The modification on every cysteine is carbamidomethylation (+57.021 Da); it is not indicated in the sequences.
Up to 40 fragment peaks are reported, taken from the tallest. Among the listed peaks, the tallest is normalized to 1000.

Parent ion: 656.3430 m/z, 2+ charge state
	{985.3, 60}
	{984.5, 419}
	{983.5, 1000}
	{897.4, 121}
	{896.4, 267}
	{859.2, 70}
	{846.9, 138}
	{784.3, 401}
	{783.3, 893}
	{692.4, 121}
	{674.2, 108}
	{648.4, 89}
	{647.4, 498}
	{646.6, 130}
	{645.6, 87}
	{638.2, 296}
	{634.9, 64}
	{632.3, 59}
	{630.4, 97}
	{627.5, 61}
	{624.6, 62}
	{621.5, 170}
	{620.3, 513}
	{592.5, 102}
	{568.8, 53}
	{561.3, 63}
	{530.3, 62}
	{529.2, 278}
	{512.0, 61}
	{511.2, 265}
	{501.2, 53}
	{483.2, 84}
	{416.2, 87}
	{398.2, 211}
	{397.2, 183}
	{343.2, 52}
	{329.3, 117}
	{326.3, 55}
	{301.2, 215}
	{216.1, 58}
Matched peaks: 620.3 (y6); 783.3 (y7 +Y); 896.4 (y8 +I); 983.5 (y9 +S); 329.3 (b4); 416.2 (b5 +S); 529.2 (b6 +I); 692.4 (b7 +Y); 483.2 (y9-H2O²⁺); 398.2 (b5-H2O); 511.2 (b6-H2O); 301.2 (a4); 501.2 (a6); 647.4 (prec-H2O²⁺); 512.0 (b6-H2O 13C); 530.3 (b6 13C); 784.3 (y7 13C); 897.4 (y8 13C); 984.5 (y9 13C)
What it could be:
* TGGISIYPSTTSK [fairly confident]
Elemental formula: C57H94N14O21; Calculated mass: 1310.6718 Da; Share of listed intensity explained: 73%; Cleavages seen: 4 of 12; Neutral mass: 1310.671 Da; Order taken from the database: T1-I4, P8-K13

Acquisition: Taxonomy: Ceratopteris richardii. The sample: run type: fraction series; material: frond extract; extract: native extract, size exclusion chromatography. enzyme=trypsin. Instrument | Orbitrap Fusion. Fragment masses are of low resolution, good to about 0.5 m/z.